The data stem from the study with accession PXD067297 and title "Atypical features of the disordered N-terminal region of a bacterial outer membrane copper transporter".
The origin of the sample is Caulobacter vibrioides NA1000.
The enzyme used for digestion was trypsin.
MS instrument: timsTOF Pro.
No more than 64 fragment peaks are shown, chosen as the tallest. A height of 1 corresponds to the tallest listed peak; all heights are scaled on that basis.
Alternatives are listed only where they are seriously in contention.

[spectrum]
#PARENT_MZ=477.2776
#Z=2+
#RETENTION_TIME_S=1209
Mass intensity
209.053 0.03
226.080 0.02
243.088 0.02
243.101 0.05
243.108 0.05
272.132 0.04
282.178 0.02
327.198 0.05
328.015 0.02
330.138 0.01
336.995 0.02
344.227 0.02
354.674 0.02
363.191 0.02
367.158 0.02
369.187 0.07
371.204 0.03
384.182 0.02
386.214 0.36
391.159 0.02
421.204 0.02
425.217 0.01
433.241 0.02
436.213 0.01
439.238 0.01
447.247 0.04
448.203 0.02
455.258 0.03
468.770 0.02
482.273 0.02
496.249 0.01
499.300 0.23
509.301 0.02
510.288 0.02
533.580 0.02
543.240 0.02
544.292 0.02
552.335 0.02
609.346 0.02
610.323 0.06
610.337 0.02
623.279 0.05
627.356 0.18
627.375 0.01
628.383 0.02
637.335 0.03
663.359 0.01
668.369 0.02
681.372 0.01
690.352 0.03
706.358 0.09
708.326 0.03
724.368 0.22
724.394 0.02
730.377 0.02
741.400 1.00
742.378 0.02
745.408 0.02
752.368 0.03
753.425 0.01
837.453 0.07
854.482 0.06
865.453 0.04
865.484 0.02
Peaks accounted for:
386.214	y3+ +PNR
499.300	y4+ +L
627.356	y5+ +Q
741.400	y6+ +N
371.204	y6++
854.482	y7+ +I
327.198	b3+ +VIN
455.258	b4+ +Q
272.132	y2-NH3+
369.187	y3-NH3+
482.273	y4-NH3+
610.337	y5-NH3+
724.368	y6-NH3+
837.453	y7-NH3+
468.770	precursor-NH3++
243.108	int NQ
Possible identities:
1. VINQLPNR | 0.99
Bonds covered: 5 of 7 | From protein: Chemotaxis motB protein (CCNA_01644, A0A0H3C8L1) | Position in protein: 207-214 | Species: Caulobacter vibrioides | Observed mass: 952.541 Da